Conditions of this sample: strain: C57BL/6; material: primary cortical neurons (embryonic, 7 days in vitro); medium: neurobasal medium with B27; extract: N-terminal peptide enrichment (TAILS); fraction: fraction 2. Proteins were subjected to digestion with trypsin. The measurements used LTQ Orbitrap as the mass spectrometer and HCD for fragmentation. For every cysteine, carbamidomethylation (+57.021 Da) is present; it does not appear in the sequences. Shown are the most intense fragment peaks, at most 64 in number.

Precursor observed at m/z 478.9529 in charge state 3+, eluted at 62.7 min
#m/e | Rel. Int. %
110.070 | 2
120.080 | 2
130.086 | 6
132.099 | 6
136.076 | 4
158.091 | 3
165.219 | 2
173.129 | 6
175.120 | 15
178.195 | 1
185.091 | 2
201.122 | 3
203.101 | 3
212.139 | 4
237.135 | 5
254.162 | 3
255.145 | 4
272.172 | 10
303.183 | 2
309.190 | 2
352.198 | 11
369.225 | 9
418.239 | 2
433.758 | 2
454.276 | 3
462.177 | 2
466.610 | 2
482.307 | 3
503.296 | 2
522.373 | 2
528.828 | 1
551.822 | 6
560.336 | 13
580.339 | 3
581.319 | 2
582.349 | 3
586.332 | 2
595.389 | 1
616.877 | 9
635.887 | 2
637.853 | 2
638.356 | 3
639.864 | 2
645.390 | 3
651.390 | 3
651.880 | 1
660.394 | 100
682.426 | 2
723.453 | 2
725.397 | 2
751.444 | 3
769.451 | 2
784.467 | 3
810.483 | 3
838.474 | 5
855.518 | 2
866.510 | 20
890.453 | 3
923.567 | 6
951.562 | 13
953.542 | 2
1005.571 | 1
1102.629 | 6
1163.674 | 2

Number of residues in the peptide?
Length: 13 residues.

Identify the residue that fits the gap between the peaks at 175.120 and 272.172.
Observed 97.052, residue mass 97.053, matched to proline (P).

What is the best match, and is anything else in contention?
[Dimethyl]-SSLPRPSSILPPR
Match confidence: probable

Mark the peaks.
mz,ion
660.39,y12++
866.51,y8
175.12,y1
560.34,y10++
352.20,y3-NH3
272.17,y2
616.88,y11++
369.23,y3
1102.63,y10-NH3
173.13,int SL-CO
551.82,y10-NH3++
255.15,y2-NH3
254.16,y2-H2O
454.28,int SLPR
582.35,b11++
651.39,y12-H2O++
158.09,y1-NH3
751.44,y7-H2O
201.12,int SL
203.10,b2
482.31,y4
503.30,y9-NH3++
185.09,b2-H2O
953.54,b9
769.45,y7
433.76,y8++
1163.67,b11
682.43,y6
595.39,y5
651.88,y12-NH3++

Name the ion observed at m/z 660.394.
m/z 660.394 is labelled y12++, which refers to the last 12 residues (SLPRPSSILPPR), charge 2+.

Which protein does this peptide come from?
Microtubule-associated protein 2 (Map2, P20357), residues 1544 to 1556.

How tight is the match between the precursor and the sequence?
The mass error is +1.0 ppm, as the calculated m/z is 478.9524.